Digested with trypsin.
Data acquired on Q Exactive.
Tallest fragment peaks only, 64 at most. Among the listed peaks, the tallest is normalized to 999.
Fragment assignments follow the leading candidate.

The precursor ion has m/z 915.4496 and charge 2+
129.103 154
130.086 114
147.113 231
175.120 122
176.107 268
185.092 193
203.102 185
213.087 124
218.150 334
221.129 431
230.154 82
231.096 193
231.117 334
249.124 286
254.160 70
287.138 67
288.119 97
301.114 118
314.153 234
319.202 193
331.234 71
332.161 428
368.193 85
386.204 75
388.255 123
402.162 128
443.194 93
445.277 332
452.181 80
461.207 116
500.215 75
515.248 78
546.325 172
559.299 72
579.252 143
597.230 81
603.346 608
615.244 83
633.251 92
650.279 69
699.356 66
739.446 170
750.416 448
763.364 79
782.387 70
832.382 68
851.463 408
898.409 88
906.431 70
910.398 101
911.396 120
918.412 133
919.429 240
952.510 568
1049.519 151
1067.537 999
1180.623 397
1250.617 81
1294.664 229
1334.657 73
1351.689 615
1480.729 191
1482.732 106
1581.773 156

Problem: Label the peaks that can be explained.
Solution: 129.10: y1-H2O; 130.09: y1-NH3; 147.11: y1; 185.09: int(TT-H2O); 203.10: int(TT); 213.09: int(TE-H2O); 218.15: y2; 221.13: a2; 231.10: int(TE); 249.12: b2; 288.12: int(TEG); 301.11: int(EGN); 331.23: y3; 332.16: b3-H2O; 388.26: y4; 402.16: int(TEGN); 445.28: y5; 461.21: b4-H2O; 546.33: y6; 603.35: y7; 633.25: b6-NH3; 650.28: b6; 750.42: y8; 763.36: b7; 782.39: y16-H2O^2; 851.46: y9; 952.51: y10; 1049.52: y11-H2O; 1067.54: y11; 1180.62: y12; 1294.66: y13; 1334.66: y14-NH3; 1351.69: y14; 1480.73: y15; 1581.77: y16

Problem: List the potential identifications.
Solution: FTTEGNLDTTFGTGGIAK
Estimated confidence: confident, 99%
Could also be: none close

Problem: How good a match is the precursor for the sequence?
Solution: Calculated m/z: 915.4494; error: +0.2 ppm.

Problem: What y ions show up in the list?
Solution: y1, y2, y3, y4, y5, y6, y7, y8, y9, y10, y11, y12, y13, y14, y15 and y16.